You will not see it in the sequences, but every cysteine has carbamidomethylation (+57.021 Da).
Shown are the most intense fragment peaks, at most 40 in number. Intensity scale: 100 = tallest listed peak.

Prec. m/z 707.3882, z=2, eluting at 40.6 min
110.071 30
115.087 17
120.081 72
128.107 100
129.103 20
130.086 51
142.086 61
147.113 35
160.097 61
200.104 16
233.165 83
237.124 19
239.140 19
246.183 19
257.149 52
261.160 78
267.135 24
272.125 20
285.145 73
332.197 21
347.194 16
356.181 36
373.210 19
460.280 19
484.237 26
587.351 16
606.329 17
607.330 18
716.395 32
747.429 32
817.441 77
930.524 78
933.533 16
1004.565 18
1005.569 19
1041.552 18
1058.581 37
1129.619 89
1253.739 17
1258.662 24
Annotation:
* 147.113 = y1 +K
* 246.183 = y2 +V
* 587.351 = y5 +NNI
* 716.395 = y6 +E
* 817.441 = y7 +T
* 930.524 = y8 +L
* 1058.581 = y9 +Q
* 1129.619 = y10 +A
* 1258.662 = y11 +E
* 285.145 = b2 +(+42.01)-LE
* 356.181 = b3 +A
* 484.237 = b4 +Q
* 129.103 = y1-18
* 130.086 = y1-17
* 1041.552 = y9-17
* 267.135 = b2-18
* 128.107 = a1
* 257.149 = a2
* 200.104 = internal AQ
Interpretation: (+42.01)-LEAQLTENNIVK, probable, 90%
Mods: acetylation on the N-terminus
Elemental formula: C61H104N16O22
Calculated monoisotopic mass: 1412.7511 Da
Precursor mass error: +7.6 ppm
Bonds covered: 9 of 11
Source protein: Prefoldin subunit 6 (PFDN6, O15212)
Residues: 33-44
Organism: Homo sapiens
Residues whose order the peaks leave open: N8-I10

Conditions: The biological source of the sample is Homo sapiens. Proteins were proteolysed with trypsin. The technique used to fragment the peptides was HCD.